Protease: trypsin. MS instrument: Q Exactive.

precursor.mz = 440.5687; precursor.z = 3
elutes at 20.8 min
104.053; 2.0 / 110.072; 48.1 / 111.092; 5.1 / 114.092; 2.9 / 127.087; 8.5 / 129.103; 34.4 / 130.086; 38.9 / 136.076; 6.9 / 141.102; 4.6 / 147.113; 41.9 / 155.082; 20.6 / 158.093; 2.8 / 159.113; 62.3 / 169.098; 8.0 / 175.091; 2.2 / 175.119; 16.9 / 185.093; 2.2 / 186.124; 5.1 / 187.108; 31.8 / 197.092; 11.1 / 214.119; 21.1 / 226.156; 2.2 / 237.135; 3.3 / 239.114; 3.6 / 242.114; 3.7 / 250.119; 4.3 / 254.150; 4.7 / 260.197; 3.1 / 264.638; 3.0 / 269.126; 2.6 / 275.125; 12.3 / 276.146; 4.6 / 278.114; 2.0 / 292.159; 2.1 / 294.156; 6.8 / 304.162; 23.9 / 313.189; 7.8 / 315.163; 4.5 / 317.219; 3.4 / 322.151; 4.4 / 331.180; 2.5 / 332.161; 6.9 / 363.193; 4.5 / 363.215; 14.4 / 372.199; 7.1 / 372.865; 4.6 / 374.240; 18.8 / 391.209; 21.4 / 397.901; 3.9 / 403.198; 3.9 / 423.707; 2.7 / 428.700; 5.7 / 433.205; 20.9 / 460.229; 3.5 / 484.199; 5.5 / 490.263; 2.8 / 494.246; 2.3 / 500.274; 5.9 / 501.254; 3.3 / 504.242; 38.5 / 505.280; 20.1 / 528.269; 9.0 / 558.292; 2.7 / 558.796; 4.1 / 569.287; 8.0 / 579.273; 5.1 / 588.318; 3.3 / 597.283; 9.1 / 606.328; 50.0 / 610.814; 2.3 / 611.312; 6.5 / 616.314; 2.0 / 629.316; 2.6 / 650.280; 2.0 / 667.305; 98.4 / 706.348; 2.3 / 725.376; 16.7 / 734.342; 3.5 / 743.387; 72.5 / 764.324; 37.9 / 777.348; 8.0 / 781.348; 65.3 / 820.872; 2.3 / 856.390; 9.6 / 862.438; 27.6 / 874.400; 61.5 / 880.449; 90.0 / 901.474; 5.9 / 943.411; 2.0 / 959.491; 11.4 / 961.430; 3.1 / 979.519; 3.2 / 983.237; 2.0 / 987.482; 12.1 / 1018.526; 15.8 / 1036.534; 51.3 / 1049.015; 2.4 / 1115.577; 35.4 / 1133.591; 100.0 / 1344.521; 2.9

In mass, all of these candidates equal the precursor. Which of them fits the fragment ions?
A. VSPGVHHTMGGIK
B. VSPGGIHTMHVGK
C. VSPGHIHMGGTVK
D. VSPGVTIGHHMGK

Option A. Matching the b and y ions to the spectrum gives 16 for A, 8 for B, 7 for C and 8 for D.

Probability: 99%
Peak identities: 104.053 imm M, 110.072 imm H, 127.087 PG-CO internal, 129.103 y1-H2O+, 130.086 y1-NH3+, 147.113 y1+, 155.082 PG internal, 159.113 y3++, 169.098 b2-H2O+, 185.093 SP internal, 187.108 b2+, 237.135 VH internal, 239.114 HT internal, 242.114 SPG internal, 254.150 PGV internal, 260.197 y2+, 275.125 HH internal, 294.156 GVH internal, 317.219 y3+, 363.193 y7-H2O++, 372.199 y7++, 374.240 y4+, 391.209 PGVH internal, 490.263 y9++, 505.280 y5+, 528.269 PGVHH internal, 558.292 y11-H2O++, 588.318 y6-H2O+, 606.328 y6+, 610.814 y12++, 629.316 PGVHHT internal, 725.376 y7-H2O+, 743.387 y7+, 862.438 y8-H2O+, 880.449 y8+, 979.519 y9+, 1018.526 y10-H2O+, 1036.534 y10+, 1115.577 y11-H2O+, 1133.591 y11+
Looks chimeric with: VNYAEER/2 at m/z 440.71, with 175.119 y1+, 214.119 b2+, 304.162 y2+, 433.205 y3+, 504.242 y4+, 667.305 y5+, 781.348 y6+